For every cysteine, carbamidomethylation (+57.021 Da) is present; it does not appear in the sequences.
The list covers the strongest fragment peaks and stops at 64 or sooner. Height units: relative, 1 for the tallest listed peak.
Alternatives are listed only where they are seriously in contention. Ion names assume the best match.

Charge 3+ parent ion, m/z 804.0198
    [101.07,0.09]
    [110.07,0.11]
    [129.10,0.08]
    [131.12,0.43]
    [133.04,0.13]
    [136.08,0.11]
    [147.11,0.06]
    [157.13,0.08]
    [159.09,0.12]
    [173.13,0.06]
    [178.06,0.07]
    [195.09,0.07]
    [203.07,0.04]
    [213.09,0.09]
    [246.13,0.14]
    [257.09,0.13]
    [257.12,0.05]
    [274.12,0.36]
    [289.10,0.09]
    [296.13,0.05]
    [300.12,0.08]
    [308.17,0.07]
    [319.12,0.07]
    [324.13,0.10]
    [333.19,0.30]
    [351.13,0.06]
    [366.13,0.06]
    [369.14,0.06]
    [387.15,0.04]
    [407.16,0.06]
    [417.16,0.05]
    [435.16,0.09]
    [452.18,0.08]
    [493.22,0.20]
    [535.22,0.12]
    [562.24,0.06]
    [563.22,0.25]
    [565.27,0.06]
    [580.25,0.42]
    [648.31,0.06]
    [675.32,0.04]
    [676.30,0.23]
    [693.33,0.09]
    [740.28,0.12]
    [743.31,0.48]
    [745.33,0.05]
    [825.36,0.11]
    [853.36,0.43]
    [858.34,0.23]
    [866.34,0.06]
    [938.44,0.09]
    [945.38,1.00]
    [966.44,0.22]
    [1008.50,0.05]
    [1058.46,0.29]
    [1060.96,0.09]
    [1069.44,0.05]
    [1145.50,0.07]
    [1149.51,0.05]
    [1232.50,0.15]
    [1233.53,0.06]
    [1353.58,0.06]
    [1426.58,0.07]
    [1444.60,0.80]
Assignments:
* 147.11 = y1 +K
* 333.19 = y2 +W
* 493.22 = y3 +C
* 580.25 = y4 +S
* 743.31 = y5 +Y
* 858.34 = y6 +D
* 945.38 = y7 +S
* 1058.46 = y8 +I
* 1145.50 = y9 +S
* 1444.60 = y12 +PDS
* 274.12 = b2 +LC
* 853.36 = b7
* 966.44 = b8 +L
* 129.10 = y1-H2O
* 562.24 = y4-H2O
* 563.22 = y4-NH3
* 1426.58 = y12-H2O
* 825.36 = b15-H2O²⁺
* 246.13 = a2
* 938.44 = a8
* 195.09 = internal GH
* 203.07 = internal DS
* 213.09 = internal PD
* 257.12 = internal QQ
* 289.10 = internal CQ
* 300.12 = internal PDS
* 308.17 = internal GHL
* 324.13 = internal EGH
* 366.13 = internal SDY
* 387.15 = internal PDSS
* 417.16 = internal CQQ
* 101.07 = imm. Q
* 110.07 = imm. H
* 133.04 = imm. C(cam)
* 136.08 = imm. Y
* 159.09 = imm. W
Peptide matches:
1) LCQQEGHLPDSSISDYSCWK	0.99
Elemental formula: C102H152N28O36S2 | Error: +0.4 ppm | Cleavages seen: 12 of 19 | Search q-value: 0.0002 | Order not fixed by the main ion series: L1-C2, Q3-H7, P9-S11

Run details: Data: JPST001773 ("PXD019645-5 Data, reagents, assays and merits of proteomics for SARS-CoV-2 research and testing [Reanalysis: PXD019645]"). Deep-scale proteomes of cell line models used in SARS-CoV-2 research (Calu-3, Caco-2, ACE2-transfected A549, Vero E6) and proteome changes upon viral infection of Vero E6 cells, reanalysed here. Digestion was done with trypsin. The mass spectrometer was Orbitrap Fusion Lumos.